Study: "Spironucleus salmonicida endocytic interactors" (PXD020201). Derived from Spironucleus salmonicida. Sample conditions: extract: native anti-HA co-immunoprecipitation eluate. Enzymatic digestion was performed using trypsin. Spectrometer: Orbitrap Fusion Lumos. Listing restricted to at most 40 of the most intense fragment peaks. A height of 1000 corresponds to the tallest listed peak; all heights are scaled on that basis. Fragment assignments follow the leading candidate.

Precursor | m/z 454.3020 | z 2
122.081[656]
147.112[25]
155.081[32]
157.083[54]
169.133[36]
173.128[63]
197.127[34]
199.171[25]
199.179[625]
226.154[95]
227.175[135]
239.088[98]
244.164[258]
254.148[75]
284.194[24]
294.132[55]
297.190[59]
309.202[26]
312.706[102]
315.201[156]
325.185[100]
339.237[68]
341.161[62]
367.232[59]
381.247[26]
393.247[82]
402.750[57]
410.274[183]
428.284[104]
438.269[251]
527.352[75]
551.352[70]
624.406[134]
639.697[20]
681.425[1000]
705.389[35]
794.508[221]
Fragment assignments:
  147.11 y1
  244.16 y2
  315.20 y3
  428.28 y4
  527.35 y5
  624.41 y6
  312.71 y6++
  681.43 y7
  794.51 y8
  227.18 b2
  284.19 b3
  381.25 b4
  226.15 y2-H2O
  297.19 y3-H2O
  410.27 y4-H2O
  199.18 a2
  155.08 internal GP
  169.13 internal PV-CO
  197.13 internal PV
  254.15 internal GPV
  367.23 internal LGPV
Sequence: LLGPVLAPK
Assignment confidence: 99%
Chemical formula: C44H78N10O10 | Precursor error: -0.9 ppm | Explained intensity: 67% | Backbone bonds with an ion: 8 of 8 | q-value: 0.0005 | Protein match: DNA polymerase (SS50377_17310, V6LQH5) | Residues: 877-885 | Organism: Spironucleus salmonicida | Measured neutral mass: 906.589 Da | Stretches of unproven order: none